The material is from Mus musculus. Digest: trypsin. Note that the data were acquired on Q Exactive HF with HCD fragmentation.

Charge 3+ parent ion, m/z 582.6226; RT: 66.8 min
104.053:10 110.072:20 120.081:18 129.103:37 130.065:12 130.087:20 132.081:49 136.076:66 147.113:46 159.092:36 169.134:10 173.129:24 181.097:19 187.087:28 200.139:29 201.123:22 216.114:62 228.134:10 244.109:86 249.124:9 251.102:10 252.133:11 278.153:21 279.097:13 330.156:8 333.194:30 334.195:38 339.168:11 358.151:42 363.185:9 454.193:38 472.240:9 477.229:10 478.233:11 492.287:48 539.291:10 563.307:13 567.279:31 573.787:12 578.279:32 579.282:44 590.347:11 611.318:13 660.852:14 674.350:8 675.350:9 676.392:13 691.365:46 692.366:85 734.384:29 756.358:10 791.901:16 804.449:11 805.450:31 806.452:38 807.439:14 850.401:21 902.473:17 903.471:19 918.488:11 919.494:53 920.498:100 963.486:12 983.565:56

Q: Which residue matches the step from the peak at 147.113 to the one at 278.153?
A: Peak-to-peak difference 131.040; matches methionine (M), residue mass 131.040.

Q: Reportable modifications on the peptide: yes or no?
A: The answer is no.

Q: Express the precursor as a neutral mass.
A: 1744.846 Da, calculated as (m/z − 1.00728) × 3.

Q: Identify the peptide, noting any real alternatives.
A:
1. YDFVARNSSELSVMK 99%

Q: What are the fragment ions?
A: 136.076 imm(Y), 147.113 y1, 129.103 y1-18, 734.384 y13^2, 278.153 y2, 130.087 y1-17, 120.081 imm(F), 791.901 y14^2, 660.852 y12^2, 611.318 y11^2, 279.097 b2, 104.053 imm(M), 251.102 a2, 477.229 b8^2
Another precursor seems to contribute: GWNILTNSEK, charge 2, m/z 581.30; its peaks: 244.109 b2, 358.151 b3, 363.185 y3, 578.279 y5, 691.365 y6, 804.449 y7, 918.488 y8